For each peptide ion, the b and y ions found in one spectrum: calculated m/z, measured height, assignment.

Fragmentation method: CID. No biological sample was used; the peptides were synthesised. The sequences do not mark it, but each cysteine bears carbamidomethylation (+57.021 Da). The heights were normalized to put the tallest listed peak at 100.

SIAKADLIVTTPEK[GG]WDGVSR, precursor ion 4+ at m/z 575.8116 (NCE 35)
* 201.123 -> 3 = b2
* 262.151 -> 3 = y2
* 267.138 -> 2 = y5(2+)
* 272.160 -> 1 = b3
* 360.177 -> 2 = y6(2+)
* 361.219 -> 3 = y3
* 396.532 -> 2 = y9(3+)
* 400.255 -> 3 = b4
* 406.747 -> 12 = b8(2+)
* 418.241 -> 21 = y4
* 430.214 -> 3 = y10(3+)
* 456.282 -> 26 = b9(2+)
* 463.897 -> 7 = y11(3+)
* 471.293 -> 2 = b5
* 481.246 -> 3 = y7(2+)
* 496.920 -> 19 = y12(3+)
* 506.806 -> 12 = b10(2+)
* 527.966 -> 4 = b14(3+)
* 533.268 -> 9 = y5
* 534.614 -> 11 = y13(3+)
* 557.329 -> 29 = b11(2+)
* 586.320 -> 1 = b6
* 589.993 -> 4 = b15(3+)
* 594.294 -> 100 = y9(2+)
* 605.856 -> 2 = b12(2+)
* 628.335 -> 5 = b16(3+)
* 644.818 -> 24 = y10(2+)
* 647.342 -> 3 = b17(3+)
* 670.377 -> 3 = b13(2+)
* 680.365 -> 4 = b18(3+)
* 695.341 -> 57 = y11(2+)
* 699.404 -> 20 = b7
* 700.708 -> 25 = y18(3+)
* 709.376 -> 2 = b19(3+)
* 719.347 -> 4 = y6
* 738.402 -> 1 = y19(3+)
* 744.876 -> 42 = y12(2+)
* 791.446 -> 14 = b14(2+)
* 801.418 -> 2 = y13(2+)
* 812.488 -> 33 = b8
* 884.486 -> 5 = b15(2+)
* 911.556 -> 5 = b9
* 941.999 -> 1 = b16(2+)
* 970.510 -> 2 = b17(2+)

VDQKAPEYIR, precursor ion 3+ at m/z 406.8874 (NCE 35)
* 175.119 -> 1 = y1
* 215.103 -> 24 = b2
* 226.137 -> 2 = y3(2+)
* 271.650 -> 2 = b5(2+)
* 288.203 -> 4 = y2
* 320.177 -> 2 = b6(2+)
* 339.184 -> 32 = y5(2+)
* 343.161 -> 2 = b3
* 374.703 -> 5 = y6(2+)
* 384.698 -> 10 = b7(2+)
* 438.751 -> 13 = y7(2+)
* 451.266 -> 15 = y3
* 466.230 -> 2 = b8(2+)
* 471.256 -> 3 = b4
* 502.780 -> 100 = y8(2+)
* 542.293 -> 10 = b5
* 560.293 -> 90 = y9(2+)
* 580.309 -> 4 = y4
* 677.362 -> 11 = y5
* 748.399 -> 5 = y6
* 768.389 -> 1 = b7

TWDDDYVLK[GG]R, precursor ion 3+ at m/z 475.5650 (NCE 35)
* 175.119 -> 7 = y1
* 209.132 -> 2 = y2(2+)
* 265.674 -> 21 = y3(2+)
* 288.134 -> 24 = b2
* 315.208 -> 18 = y4(2+)
* 396.740 -> 13 = y5(2+)
* 403.161 -> 2 = b3
* 417.257 -> 41 = y2
* 454.253 -> 8 = y6(2+)
* 511.767 -> 7 = y7(2+)
* 518.188 -> 2 = b4
* 530.341 -> 100 = y3
* 569.280 -> 66 = y8(2+)
* 625.788 -> 1 = b9(2+)
* 629.409 -> 16 = y4
* 633.215 -> 16 = b5
* 662.320 -> 11 = y9(2+)
* 792.473 -> 2 = y5
* 796.278 -> 37 = b6
* 895.347 -> 12 = b7

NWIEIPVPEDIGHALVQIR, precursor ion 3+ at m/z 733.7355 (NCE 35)
* 301.130 -> 11 = b2
* 414.214 -> 13 = b3
* 543.256 -> 10 = b4
* 628.414 -> 4 = y5
* 656.340 -> 13 = b5
* 674.373 -> 12 = y12(2+)
* 699.451 -> 2 = y6
* 723.907 -> 2 = y13(2+)
* 772.433 -> 100 = y14(2+)
* 828.975 -> 25 = y15(2+)
* 893.532 -> 59 = y8
* 950.039 -> 96 = y17(2+)

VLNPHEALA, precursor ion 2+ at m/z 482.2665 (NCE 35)
* 203.139 -> 5 = y2
* 213.160 -> 35 = b2
* 327.203 -> 18 = b3
* 376.190 -> 6 = y7(2+)
* 381.201 -> 12 = b7(2+)
* 403.219 -> 2 = y4
* 424.255 -> 34 = b4
* 432.732 -> 8 = y8(2+)
* 437.743 -> 47 = b8(2+)
* 540.278 -> 23 = y5
* 561.314 -> 3 = b5
* 637.330 -> 42 = y6
* 690.357 -> 2 = b6
* 751.373 -> 100 = y7
* 761.394 -> 35 = b7
* 864.457 -> 6 = y8
* 874.478 -> 10 = b8

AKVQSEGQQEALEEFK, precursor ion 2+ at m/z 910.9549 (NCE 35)
* 294.181 -> 13 = y2
* 299.208 -> 5 = b3
* 423.224 -> 13 = y3
* 427.266 -> 4 = b4
* 497.248 -> 4 = y8(2+)
* 514.298 -> 3 = b5
* 552.266 -> 29 = y4
* 578.783 -> 1 = b11(2+)
* 589.788 -> 1 = y10(2+)
* 635.325 -> 2 = b12(2+)
* 643.341 -> 13 = b6
* 665.350 -> 22 = y5
* 697.825 -> 2 = y12(2+)
* 700.362 -> 5 = b7
* 736.388 -> 35 = y6
* 761.855 -> 4 = y13(2+)
* 764.368 -> 9 = b14(2+)
* 811.389 -> 18 = y14(2+)
* 828.421 -> 12 = b8
* 837.902 -> 4 = b15(2+)
* 865.430 -> 29 = y7
* 875.436 -> 11 = y15(2+)
* 956.480 -> 10 = b9
* 993.489 -> 22 = y8
* 1085.522 -> 22 = b10
* 1121.547 -> 10 = y9
* 1156.559 -> 17 = b11
* 1178.569 -> 100 = y10
* 1269.643 -> 31 = b12
* 1307.611 -> 31 = y11
* 1394.643 -> 74 = y12
* 1398.686 -> 34 = b13
* 1522.702 -> 27 = y13
* 1527.729 -> 35 = b14
* 1621.770 -> 25 = y14
* 1674.797 -> 9 = b15

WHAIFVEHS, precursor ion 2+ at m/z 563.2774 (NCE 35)
* 243.109 -> 8 = y2
* 324.146 -> 84 = b2
* 366.190 -> 1 = y6(2+)
* 372.151 -> 5 = y3
* 377.705 -> 1 = b6(2+)
* 395.183 -> 22 = b3
* 401.708 -> 2 = y7(2+)
* 442.227 -> 3 = b7(2+)
* 470.238 -> 37 = y8(2+)
* 471.220 -> 13 = y4
* 508.267 -> 29 = b4
* 510.756 -> 65 = b8(2+)
* 618.288 -> 20 = y5
* 655.335 -> 5 = b5
* 731.372 -> 21 = y6
* 754.404 -> 7 = b6
* 802.409 -> 100 = y7
* 883.446 -> 13 = b7
* 939.468 -> 3 = y8
* 1020.505 -> 1 = b8

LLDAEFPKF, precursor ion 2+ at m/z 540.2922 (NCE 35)
* 166.086 -> 2 = y1
* 227.175 -> 21 = b2
* 294.181 -> 7 = y2
* 342.202 -> 9 = b3
* 391.234 -> 20 = y3
* 413.239 -> 4 = b4
* 427.208 -> 1 = y7(2+)
* 457.753 -> 1 = b8(2+)
* 483.750 -> 2 = y8(2+)
* 667.345 -> 12 = y5
* 689.350 -> 14 = b6
* 738.382 -> 13 = y6
* 786.403 -> 3 = b7
* 853.409 -> 100 = y7
* 914.498 -> 6 = b8
* 966.493 -> 6 = y8

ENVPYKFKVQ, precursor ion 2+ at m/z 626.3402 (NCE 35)
* 244.093 -> 14 = b2
* 246.145 -> 7 = y2
* 325.205 -> 8 = y5(2+)
* 343.161 -> 9 = b3
* 366.190 -> 2 = b6(2+)
* 374.240 -> 5 = y3
* 406.737 -> 3 = y6(2+)
* 440.214 -> 3 = b4
* 455.263 -> 32 = y7(2+)
* 503.771 -> 5 = b8(2+)
* 504.797 -> 20 = y8(2+)
* 521.308 -> 14 = y4
* 553.306 -> 43 = b9(2+)
* 561.819 -> 76 = y9(2+)
* 603.277 -> 14 = b5
* 649.403 -> 9 = y5
* 731.372 -> 3 = b6
* 812.466 -> 6 = y6
* 878.441 -> 4 = b7
* 909.519 -> 100 = y7
* 1006.536 -> 28 = b8
* 1008.588 -> 7 = y8
* 1105.604 -> 14 = b9
* 1122.631 -> 1 = y9

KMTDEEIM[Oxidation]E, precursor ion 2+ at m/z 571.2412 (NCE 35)
* 260.143 -> 4 = b2
* 295.096 -> 33 = y2
* 361.190 -> 12 = b3
* 408.180 -> 8 = y3
* 424.197 -> 18 = b7(2+)
* 476.217 -> 12 = b4
* 497.715 -> 100 = b8(2+)
* 537.222 -> 22 = y4
* 605.260 -> 14 = b5
* 666.265 -> 6 = y5
* 734.303 -> 12 = b6
* 781.292 -> 14 = y6
* 847.387 -> 59 = b7
* 882.340 -> 10 = y7
* 994.422 -> 73 = b8
* 1013.380 -> 8 = y8

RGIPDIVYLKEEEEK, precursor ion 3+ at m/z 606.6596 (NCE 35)
* 276.155 -> 21 = y2
* 326.692 -> 2 = b6(2+)
* 327.214 -> 5 = b3
* 376.227 -> 6 = b7(2+)
* 396.193 -> 7 = y6(2+)
* 405.198 -> 6 = y3
* 452.735 -> 11 = y7(2+)
* 457.758 -> 6 = b8(2+)
* 514.300 -> 1 = b9(2+)
* 534.241 -> 40 = y4
* 539.294 -> 84 = b5
* 578.348 -> 2 = b10(2+)
* 583.801 -> 16 = y9(2+)
* 640.343 -> 53 = y10(2+)
* 642.869 -> 8 = b11(2+)
* 652.378 -> 75 = b6
* 663.283 -> 42 = y5
* 707.390 -> 14 = b12(2+)
* 746.383 -> 6 = y12(2+)
* 751.446 -> 100 = b7
* 771.912 -> 50 = b13(2+)
* 791.378 -> 58 = y6
* 831.435 -> 2 = y14(2+)
* 836.433 -> 10 = b14(2+)
* 904.462 -> 33 = y7
* 914.509 -> 45 = b8
* 1027.594 -> 45 = b9
* 1067.526 -> 38 = y8
* 1155.688 -> 2 = b10
* 1166.594 -> 4 = y9